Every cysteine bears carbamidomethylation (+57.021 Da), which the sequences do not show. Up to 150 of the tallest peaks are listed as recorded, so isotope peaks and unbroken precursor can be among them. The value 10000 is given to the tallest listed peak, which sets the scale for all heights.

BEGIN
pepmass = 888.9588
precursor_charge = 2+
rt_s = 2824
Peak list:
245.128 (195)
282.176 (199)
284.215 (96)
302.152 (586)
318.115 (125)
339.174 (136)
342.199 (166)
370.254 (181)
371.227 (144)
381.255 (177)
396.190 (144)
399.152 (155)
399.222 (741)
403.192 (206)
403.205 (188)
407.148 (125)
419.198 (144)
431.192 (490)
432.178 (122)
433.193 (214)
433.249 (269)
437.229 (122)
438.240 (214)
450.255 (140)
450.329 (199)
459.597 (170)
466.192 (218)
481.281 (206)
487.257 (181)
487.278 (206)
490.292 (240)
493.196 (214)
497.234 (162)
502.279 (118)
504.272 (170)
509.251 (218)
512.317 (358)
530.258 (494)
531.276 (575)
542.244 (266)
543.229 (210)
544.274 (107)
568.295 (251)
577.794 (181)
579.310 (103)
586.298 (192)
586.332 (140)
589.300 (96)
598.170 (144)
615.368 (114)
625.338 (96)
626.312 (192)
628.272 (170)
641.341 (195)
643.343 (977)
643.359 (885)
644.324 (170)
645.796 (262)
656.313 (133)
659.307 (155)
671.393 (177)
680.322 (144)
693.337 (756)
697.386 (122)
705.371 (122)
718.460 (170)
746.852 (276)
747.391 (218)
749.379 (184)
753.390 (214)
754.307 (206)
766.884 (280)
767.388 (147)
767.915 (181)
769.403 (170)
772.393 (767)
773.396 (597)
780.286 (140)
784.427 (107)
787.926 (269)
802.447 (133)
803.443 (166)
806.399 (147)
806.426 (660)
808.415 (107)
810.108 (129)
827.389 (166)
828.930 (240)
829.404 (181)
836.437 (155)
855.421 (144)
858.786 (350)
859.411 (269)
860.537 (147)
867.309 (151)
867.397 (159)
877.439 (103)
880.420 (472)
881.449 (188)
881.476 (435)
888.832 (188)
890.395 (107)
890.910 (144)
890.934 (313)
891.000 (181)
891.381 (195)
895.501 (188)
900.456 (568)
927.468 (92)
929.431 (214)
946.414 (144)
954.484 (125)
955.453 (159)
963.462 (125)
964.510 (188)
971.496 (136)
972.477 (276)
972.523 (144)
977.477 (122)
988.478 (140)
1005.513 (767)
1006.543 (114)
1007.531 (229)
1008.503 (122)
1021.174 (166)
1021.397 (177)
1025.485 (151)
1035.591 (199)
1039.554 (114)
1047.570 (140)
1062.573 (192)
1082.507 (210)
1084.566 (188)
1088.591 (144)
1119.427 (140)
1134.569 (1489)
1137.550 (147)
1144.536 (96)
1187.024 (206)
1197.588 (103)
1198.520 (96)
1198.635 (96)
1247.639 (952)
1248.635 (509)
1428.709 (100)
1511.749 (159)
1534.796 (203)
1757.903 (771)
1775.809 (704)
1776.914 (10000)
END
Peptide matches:
1) LMGEVIEQALNETTTK	99%
Mods: none
Formula: C75H129N19O28S
Precursor error: +3.1 ppm
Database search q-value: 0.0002
From protein: Trigger factor (tig, B8GX17)
Location: 62-77
Protein's organism: Caulobacter vibrioides
Measured neutral mass: 1775.903 Da
Peptide ends: one end was not made by the enzyme
Assigned peaks: 245.128: b(2), 302.152: b(3), 342.199: internal EVI, 399.222: internal GEVI, 431.192: b(4), 433.193: internal ETTT, 450.255: y(4), 530.258: b(5), 625.338: b(6)-18, 643.343: b(6), 693.337: y(6), 766.884: y(14)^2, 767.388: y(14)^2 iso1, 772.393: b(7), 773.396: b(7) iso1, 806.426: y(7), 880.420: p-17^2, 900.456: b(8), 971.496: b(9), 988.478: y(9)-17, 1005.513: y(9), 1084.566: b(10), 1134.569: y(10), 1247.639: y(11), 1248.635: y(11) iso1, 1428.709: b(13), 1511.749: b(14)-18

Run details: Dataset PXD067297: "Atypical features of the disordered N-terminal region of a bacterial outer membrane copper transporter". Taxonomy: Caulobacter vibrioides NA1000. Sample details: strain: NA1000; medium: PYE. Peptides were produced with trypsin as the protease. The instrument in this experiment was timsTOF Pro.